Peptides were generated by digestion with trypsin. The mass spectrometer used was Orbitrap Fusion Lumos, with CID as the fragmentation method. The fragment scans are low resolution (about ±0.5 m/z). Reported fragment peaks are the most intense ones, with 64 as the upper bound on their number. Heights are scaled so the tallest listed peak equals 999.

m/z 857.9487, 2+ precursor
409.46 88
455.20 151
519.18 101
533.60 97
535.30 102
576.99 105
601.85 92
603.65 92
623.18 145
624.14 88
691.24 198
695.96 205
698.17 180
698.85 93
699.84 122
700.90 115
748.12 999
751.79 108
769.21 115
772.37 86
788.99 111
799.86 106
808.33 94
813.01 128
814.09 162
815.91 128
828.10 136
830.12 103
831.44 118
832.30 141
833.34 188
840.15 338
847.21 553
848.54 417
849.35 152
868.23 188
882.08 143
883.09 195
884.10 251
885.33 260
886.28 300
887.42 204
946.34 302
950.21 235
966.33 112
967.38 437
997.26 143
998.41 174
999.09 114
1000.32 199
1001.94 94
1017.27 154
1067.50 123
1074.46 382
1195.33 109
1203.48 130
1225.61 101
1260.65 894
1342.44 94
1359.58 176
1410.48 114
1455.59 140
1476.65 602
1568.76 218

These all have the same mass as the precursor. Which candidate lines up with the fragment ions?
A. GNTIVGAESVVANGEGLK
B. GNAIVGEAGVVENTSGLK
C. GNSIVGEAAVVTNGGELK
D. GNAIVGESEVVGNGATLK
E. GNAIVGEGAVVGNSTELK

GNAIVGEGAVVGNSTELK, listed as E. Matching the b and y ions to the spectrum gives 4 for A, 15 for B, 6 for C, 10 for D and 20 for E.

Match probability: 0.99
Fragment annotation: y7 (748.12), y13 (1260.65), y8 (847.21), b11 (967.38), precursor-H2O++ (848.54), y11 (1074.46), y9 (946.34), b17 (1568.76), y6 (691.24), b10 (868.23), b8 (698.17), y14 (1359.58), b5 (455.20), b7-H2O (623.18), b16 (1455.59), y12 (1203.48), b9 (769.21), b14 (1225.61), y16++ (772.37)